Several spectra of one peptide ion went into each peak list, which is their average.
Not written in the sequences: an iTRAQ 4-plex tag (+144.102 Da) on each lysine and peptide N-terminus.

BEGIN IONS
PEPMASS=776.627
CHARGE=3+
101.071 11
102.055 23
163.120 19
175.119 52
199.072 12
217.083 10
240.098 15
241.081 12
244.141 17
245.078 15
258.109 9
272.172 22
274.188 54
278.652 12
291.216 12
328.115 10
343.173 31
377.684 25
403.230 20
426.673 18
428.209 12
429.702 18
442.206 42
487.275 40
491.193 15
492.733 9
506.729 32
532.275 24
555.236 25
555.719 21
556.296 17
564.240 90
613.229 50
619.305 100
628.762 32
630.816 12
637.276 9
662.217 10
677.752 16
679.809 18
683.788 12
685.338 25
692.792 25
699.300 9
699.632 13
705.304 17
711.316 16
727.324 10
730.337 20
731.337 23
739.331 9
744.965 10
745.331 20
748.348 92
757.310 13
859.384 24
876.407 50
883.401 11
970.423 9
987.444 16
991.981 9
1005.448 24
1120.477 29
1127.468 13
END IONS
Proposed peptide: RADS(+79.97)ES(+79.97)EEDEQESEEVR
P(correct): 99%
Calculated monoisotopic mass: 2326.8597 Da
Share of listed intensity explained: 60%
Labelled peaks: immonium Q = 101.071 | immonium E = 102.055 | y1+ = 175.119 | int(ES-H2O) = 199.072 | int(ES) = 217.083 | int(EQ-H2O) = 240.098 | b3++ = 244.141 | int(ED) = 245.078 | int(EQ) = 258.109 | y2+ = 274.188 | b4-H3PO4++ = 278.652 | b5-H3PO4++ = 343.173 | y3+ = 403.230 | b6-H3PO4++ = 426.673 | y7-H2O++ = 429.702 | b3+ = 487.275 | b7-H3PO4++ = 491.193 | y4+ = 532.275 | b8-H3PO4++ = 555.719 | b4-H3PO4+ = 556.296 | b9-H3PO4++ = 613.229 | y5+ = 619.305 | b9++ = 662.217 | b10-H3PO4++ = 677.752 | b5-H3PO4+ = 685.338 | y6-H2O+ = 730.337 | y6+ = 748.348 | y7-NH3+ = 859.384 | y7+ = 876.407 | y8-H2O+ = 987.444 | y8+ = 1005.448 | y9+ = 1120.477

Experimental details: The sample material stems from Mus musculus. Fragmentation mode: HCD.